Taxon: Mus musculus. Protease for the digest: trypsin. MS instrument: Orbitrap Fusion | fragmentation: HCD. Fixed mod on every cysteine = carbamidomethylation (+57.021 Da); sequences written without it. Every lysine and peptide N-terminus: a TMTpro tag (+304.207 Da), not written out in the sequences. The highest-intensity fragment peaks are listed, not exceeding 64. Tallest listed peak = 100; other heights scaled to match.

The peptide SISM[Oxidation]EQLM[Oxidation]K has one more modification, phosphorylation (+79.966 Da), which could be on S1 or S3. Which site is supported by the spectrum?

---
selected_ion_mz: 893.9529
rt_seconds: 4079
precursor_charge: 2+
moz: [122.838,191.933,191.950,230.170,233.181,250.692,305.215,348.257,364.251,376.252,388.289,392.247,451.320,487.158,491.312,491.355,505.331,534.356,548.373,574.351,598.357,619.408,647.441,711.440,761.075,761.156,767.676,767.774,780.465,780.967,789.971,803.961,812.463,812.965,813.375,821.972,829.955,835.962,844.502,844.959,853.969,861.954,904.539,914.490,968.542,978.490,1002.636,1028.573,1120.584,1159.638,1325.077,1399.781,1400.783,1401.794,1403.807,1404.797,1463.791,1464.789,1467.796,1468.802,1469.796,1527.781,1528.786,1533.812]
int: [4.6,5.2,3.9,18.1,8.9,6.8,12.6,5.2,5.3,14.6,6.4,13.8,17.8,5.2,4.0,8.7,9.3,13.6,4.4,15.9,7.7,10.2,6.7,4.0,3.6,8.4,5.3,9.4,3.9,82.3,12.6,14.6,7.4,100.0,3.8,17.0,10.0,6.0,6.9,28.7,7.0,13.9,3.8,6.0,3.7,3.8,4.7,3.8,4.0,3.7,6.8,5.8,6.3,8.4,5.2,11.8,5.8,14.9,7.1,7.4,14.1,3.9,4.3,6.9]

The modified residue is S3: SIS[Phospho]M[Oxidation]EQLM[Oxidation]K. What is seen for b1 at 392.247 and b2 at 505.331 fits S3 and does not fit S1.

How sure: 99%
Ion assignments:
m/z 844.959: prec-H3PO4++
m/z 451.320: y1
m/z 574.351: b3-H3PO4
m/z 861.954: prec-CH4SO++
m/z 392.247: b1
m/z 534.356: y2-CH4SO
m/z 305.215: tag ion
m/z 505.331: b2
m/z 598.357: y2
m/z 647.441: y3-CH4SO
m/z 364.251: a1
m/z 711.440: y3
m/z 978.490: b6-H3PO4
m/z 904.539: y5-CH4SO
m/z 968.542: y5